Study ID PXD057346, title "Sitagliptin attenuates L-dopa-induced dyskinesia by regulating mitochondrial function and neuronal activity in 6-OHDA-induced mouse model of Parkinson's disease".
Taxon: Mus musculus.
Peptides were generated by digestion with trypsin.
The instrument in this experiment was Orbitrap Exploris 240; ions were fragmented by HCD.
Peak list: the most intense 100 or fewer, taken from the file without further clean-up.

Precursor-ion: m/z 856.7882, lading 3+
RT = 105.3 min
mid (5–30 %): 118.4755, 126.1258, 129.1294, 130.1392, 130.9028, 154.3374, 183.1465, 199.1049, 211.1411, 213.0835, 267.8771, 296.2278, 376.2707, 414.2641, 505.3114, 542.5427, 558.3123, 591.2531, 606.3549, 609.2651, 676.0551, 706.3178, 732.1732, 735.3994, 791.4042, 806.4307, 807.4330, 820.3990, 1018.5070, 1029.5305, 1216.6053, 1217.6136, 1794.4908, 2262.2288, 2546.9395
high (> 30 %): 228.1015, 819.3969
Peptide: [TMT6plex]-M[Dioxidation]ESPIPILPLPTPDAETEK[TMT6plex] (very likely)
Mods: a TMT 6/10/11-plex tag on the N-terminus, dioxidation on M1 and a TMT 6/10/11-plex tag on K19 | Chemical formula: C109[13C]8H192N22[15N]2O37S | Theoretical neutral mass: 2567.3810 Da | Mass error: -14.9 ppm | Matched intensity: 73% | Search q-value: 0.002
Peak annotations:
  126.1258 reporter
  129.1294 reporter
  130.1392 reporter
  183.1465 internal PI-CO
  199.1049 internal PT
  211.1411 internal PI
  213.0835 internal PD
  376.2707 y1
  505.3114 y2
  591.2531 b3-H2O
  606.3549 y3
  609.2651 b3
  706.3178 b4
  735.3994 y4
  791.4042 a5
  806.4307 y5
  807.4330 y5 iso1
  819.3969 b5
  820.3990 b5 iso1
  1018.5070 y7
  1029.5305 b7
  1216.6053 y9
  1217.6136 y9 iso1